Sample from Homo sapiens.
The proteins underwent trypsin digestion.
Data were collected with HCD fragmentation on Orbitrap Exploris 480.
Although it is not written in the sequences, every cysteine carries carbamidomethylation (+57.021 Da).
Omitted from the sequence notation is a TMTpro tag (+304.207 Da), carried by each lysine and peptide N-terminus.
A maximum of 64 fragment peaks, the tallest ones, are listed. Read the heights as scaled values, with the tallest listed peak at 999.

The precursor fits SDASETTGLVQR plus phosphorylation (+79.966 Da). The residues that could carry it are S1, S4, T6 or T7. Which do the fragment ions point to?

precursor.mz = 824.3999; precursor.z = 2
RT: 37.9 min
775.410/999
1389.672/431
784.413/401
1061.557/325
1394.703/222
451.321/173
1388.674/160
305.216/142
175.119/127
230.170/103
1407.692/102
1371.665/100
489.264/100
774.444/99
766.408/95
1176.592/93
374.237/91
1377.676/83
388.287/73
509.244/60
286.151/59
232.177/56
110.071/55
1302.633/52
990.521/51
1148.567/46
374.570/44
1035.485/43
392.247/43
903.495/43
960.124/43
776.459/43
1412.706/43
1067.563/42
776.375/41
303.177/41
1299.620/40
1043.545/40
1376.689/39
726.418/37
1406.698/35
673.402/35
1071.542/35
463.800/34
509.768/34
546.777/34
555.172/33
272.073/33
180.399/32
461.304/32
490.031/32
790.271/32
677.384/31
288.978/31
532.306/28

The modification is placed on S1, which gives S(+79.97)DASETTGLVQR. With the modification on S1 there is a fit to y9 at 990.521, y10 at 1061.557 and y11 at 1176.592; with it on S4 there is not. A fit to y7 at 774.444, y10 at 1061.557 and y11 at 1176.592 is obtained with S1 and not with T6. Modification at S1 explains y7 at 774.444, y10 at 1061.557 and y11 at 1176.592; modification at T7 does not.

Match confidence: near certain, 99%
Explained peaks: 175.119 is y1 | 303.177 is y2 | 673.402 is y6 | 774.444 is y7 | 903.495 is y8 | 990.521 is y9 | 1061.557 is y10 | 1176.592 is y11 | 286.151 is y2-NH3 | 1043.545 is y10-H2O | 489.264 is b2-H3PO4 | 776.375 is b5-H3PO4 | 1035.485 is b8-H3PO4 | 1148.567 is b9-H3PO4 | 775.410 is prec-H3PO4²⁺ | 305.216 is intact tag